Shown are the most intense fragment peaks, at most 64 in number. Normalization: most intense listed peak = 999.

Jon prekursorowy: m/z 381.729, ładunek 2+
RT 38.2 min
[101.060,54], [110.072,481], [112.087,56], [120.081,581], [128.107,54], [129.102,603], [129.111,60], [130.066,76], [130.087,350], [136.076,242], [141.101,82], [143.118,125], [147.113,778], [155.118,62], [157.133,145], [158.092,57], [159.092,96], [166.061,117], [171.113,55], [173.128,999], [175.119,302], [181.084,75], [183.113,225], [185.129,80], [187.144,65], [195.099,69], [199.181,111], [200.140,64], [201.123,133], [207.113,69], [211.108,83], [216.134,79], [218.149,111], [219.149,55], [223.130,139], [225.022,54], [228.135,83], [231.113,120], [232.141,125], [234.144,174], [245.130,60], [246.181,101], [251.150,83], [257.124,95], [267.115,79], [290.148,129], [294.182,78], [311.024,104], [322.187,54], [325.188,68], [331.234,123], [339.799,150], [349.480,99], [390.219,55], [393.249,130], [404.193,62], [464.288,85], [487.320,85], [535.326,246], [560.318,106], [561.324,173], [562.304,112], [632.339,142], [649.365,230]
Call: LNAAFVK
How sure: 99%
Next best: none
PTMs: none; Calculated mass: 761.4436 Da; Source protein: Fanconi anemia group D2 protein homolog (Fancd2, Q80V62); Position in protein: 507-513; Protein's organism: Mus musculus; Observed mass: 761.443 Da; Stretches of unproven order: none
Marked peaks:
[101.060,54] ?, [110.072,481] ?, [112.087,56] ?, [120.081,581] imm(F), [128.107,54] ?, [129.102,603] y1-18, [129.111,60] ?, [130.066,76] ?, [130.087,350] y1-17, [136.076,242] ?, [141.101,82] ?, [143.118,125] ?, [147.113,778] y1, [155.118,62] ?, [157.133,145] ?, [158.092,57] ?, [159.092,96] ?, [166.061,117] ?, [171.113,55] ?, [173.128,999] ?, [175.119,302] ?, [181.084,75] ?, [183.113,225] ?, [185.129,80] ?, [187.144,65] ?, [195.099,69] ?, [199.181,111] ?, [200.140,64] a2, [201.123,133] ?, [207.113,69] ?, [211.108,83] b2-17, [216.134,79] ?, [218.149,111] ?, [219.149,55] ?, [223.130,139] ?, [225.022,54] ?, [228.135,83] b2, [231.113,120] ?, [232.141,125] ?, [234.144,174] ?, [245.130,60] ?, [246.181,101] y2, [251.150,83] ?, [257.124,95] int NAA, [267.115,79] ?, [290.148,129] int AAF, [294.182,78] ?, [311.024,104] ?, [322.187,54] ?, [325.188,68] y6^2, [331.234,123] ?, [339.799,150] ?, [349.480,99] ?, [390.219,55] ?, [393.249,130] y3, [404.193,62] int NAAF, [464.288,85] y4, [487.320,85] ?, [535.326,246] y5, [560.318,106] ?, [561.324,173] ?, [562.304,112] ?, [632.339,142] y6-17, [649.365,230] y6

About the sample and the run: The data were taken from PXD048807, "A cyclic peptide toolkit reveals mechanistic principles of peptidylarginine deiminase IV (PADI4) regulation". Species of origin: Mus musculus. Experimental condition: strain: E14 mouse embryonic stem cells; material: cell lysate; genotype: stable expression of human PADI4; extract: cyclic peptide pull-down. The enzyme used for digestion was trypsin. Fragmentation: HCD; instrument: Q Exactive.